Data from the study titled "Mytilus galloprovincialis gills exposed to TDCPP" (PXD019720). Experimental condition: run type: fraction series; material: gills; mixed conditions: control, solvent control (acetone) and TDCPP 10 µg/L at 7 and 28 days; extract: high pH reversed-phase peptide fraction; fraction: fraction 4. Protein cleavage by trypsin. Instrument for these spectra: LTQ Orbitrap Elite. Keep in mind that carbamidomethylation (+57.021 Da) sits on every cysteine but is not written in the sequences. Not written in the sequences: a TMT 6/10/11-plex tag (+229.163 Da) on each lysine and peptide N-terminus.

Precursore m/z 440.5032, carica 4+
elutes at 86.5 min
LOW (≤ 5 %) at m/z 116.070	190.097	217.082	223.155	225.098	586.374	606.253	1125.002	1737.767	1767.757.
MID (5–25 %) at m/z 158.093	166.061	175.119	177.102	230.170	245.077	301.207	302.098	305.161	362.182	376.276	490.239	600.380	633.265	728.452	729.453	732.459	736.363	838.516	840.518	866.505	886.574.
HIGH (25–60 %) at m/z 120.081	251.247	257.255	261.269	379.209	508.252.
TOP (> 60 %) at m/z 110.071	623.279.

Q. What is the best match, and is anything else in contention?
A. AIKDHIDEGFR [99%]

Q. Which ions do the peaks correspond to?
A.
imm(H) 110.071
y_5 623.279
y_4 508.252
imm(F) 120.081
y_3 379.209
y_1 175.119
b_4 886.574
cleaved tag 230.170
y_6 736.363
y_1-NH3 158.093
internal-DEG 302.098
b_1 301.207
y_3-NH3 362.182
internal-DE 245.077
y_2-NH3 305.161
y_4-H2O 490.239
y_5-NH3 606.253
internal-IKD 586.374
internal-DE-CO 217.082